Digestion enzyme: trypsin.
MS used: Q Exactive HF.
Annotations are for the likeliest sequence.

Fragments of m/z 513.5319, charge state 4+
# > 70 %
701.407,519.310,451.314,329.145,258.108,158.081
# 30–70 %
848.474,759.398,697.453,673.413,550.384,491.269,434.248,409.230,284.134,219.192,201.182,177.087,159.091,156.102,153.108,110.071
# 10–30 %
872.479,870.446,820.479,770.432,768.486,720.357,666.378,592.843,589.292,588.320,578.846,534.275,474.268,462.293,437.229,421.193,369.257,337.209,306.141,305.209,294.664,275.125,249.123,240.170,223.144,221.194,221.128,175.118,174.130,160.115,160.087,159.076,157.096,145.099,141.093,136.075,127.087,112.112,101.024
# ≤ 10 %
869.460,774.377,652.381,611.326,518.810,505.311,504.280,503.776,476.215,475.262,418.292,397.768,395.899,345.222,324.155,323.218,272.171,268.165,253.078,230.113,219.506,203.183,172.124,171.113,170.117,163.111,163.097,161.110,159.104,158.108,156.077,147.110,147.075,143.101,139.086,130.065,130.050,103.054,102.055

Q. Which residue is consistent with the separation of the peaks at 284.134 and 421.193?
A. A difference of 137.059 is observed; it matches histidine (H), residue mass 137.059.

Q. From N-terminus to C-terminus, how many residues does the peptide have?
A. Length: 11 residues.

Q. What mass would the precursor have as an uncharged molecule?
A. The value is 2050.098 Da, the product of (m/z − 1.00728) and 4.

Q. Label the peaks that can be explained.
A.
y1	147.075
y2	284.134
y3	421.193
y4	534.275
y5	720.357
b1^2+	369.257
b2^2+	397.768
b3^2+	462.293
b4^2+	519.310
b5^2+	592.843
b6^2+	666.378
y1-NH3	130.050
Imm-E	102.055
Imm-H	110.071
Imm-W	159.091
intact tag	305.209

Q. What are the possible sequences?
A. (+304.21)-K(+304.21)GENFFWIHHQ
P(correct): 0.99